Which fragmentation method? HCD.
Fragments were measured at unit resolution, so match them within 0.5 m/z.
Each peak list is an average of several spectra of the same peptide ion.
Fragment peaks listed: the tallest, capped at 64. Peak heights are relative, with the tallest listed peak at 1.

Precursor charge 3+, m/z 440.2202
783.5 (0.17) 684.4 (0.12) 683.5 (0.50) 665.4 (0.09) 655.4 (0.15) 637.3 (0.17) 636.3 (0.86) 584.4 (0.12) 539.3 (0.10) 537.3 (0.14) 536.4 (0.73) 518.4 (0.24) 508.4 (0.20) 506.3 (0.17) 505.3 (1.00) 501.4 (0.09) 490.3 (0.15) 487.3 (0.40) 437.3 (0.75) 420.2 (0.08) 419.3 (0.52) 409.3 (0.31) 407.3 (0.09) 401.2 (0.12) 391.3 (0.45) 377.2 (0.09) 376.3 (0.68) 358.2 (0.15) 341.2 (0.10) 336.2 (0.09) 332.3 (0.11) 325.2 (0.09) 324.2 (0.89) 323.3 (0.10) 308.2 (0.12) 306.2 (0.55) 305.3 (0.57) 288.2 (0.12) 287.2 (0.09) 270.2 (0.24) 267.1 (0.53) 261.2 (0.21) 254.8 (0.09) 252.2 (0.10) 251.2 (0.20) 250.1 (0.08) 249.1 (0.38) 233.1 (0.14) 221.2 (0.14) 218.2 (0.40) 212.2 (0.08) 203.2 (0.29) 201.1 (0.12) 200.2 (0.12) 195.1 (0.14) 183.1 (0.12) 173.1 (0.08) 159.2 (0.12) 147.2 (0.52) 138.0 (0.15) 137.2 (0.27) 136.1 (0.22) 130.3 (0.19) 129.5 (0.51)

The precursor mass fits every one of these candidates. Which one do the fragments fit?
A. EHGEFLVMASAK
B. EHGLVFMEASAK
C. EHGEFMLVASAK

Result: B, EHGLVFMEASAK. Matched b and y ions: 6 for A, 13 for B and 6 for C.

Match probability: 99%
Fragment annotation: 147.2 (y1 +K); 218.2 (y2 +A); 305.3 (y3 +S); 376.3 (y4 +A); 505.3 (y5 +E); 636.3 (y6 +M); 783.5 (y7 +F); 267.1 (b2 +EH); 324.2 (b3 +G); 437.3 (b4 +L); 536.4 (b5 +V); 683.5 (b6 +F); 200.2 (y2-H2O); 287.2 (y3-H2O); 288.2 (y3-NH3); 358.2 (y4-H2O); 249.1 (b2-H2O); 377.2 (y4 isotope); 506.3 (y5 isotope); 537.3 (b5 isotope); 637.3 (y6 isotope); 684.4 (b6 isotope)